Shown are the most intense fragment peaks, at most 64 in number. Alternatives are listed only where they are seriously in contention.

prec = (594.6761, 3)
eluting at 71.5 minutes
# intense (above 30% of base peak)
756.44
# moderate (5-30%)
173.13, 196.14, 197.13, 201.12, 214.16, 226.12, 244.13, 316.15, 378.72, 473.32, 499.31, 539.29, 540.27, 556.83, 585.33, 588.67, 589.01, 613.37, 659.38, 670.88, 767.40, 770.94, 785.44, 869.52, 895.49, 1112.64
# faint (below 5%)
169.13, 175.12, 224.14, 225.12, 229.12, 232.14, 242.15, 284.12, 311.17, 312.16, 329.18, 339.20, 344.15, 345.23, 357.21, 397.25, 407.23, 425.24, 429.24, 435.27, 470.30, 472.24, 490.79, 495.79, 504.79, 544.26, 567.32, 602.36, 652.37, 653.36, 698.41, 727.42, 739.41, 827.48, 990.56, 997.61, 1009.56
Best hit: QLSLDIN(deam)KLPGEKLGR [firm]
Precursor error: +1.0 ppm
Matched intensity: 87%
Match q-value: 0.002
Measured neutral mass: 1781.006 Da
Order not fixed by the main ion series: none
Assigned peaks:
175.12 → y(1)
232.14 → y(2)
345.23 → y(3)
473.32 → y(4)
602.36 → y(5)
659.38 → y(6)
756.44 → y(7)
378.72 → y(7)^2
869.52 → y(8)
435.27 → y(8)^2
997.61 → y(9)
499.31 → y(9)^2
1112.64 → y(10)
556.83 → y(10)^2
613.37 → y(11)^2
670.88 → y(12)^2
727.42 → y(13)^2
770.94 → y(14)^2
827.48 → y(15)^2
242.15 → b(2)
329.18 → b(3)
739.41 → y(7)-17
490.79 → y(9)-17^2
224.14 → b(2)-18
225.12 → b(2)-17
311.17 → b(3)-18
312.16 → b(3)-17
425.24 → b(4)-17
539.29 → b(5)-18
540.27 → b(5)-17
652.37 → b(6)-18
767.40 → b(7)-18
895.49 → b(8)-18
1009.56 → b(9)-17
504.79 → b(9)-18^2
214.16 → a(2)
588.67 → precursor-18^3
589.01 → precursor-17^3
173.13 → internal LS-28
201.12 → internal LS
229.12 → internal LD
244.13 → internal N(deam)K
284.12 → internal PGE
316.15 → internal SLD
344.15 → internal DIN(deam)
357.21 → internal IN(deam)K
429.24 → internal LSLD
470.30 → internal IN(deam)KL
472.24 → internal DIN(deam)K

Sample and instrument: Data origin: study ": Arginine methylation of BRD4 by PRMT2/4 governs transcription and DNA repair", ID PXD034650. organism=Homo sapiens. Conditions of this sample: strain: HEK293T; material: Myc-BRD4 immunoprecipitate gel band; genotype: overexpression of Myc-BRD4. The peptides come from proteins digested with trypsin. Fragment spectra were generated by HCD and measured on Orbitrap Fusion Lumos.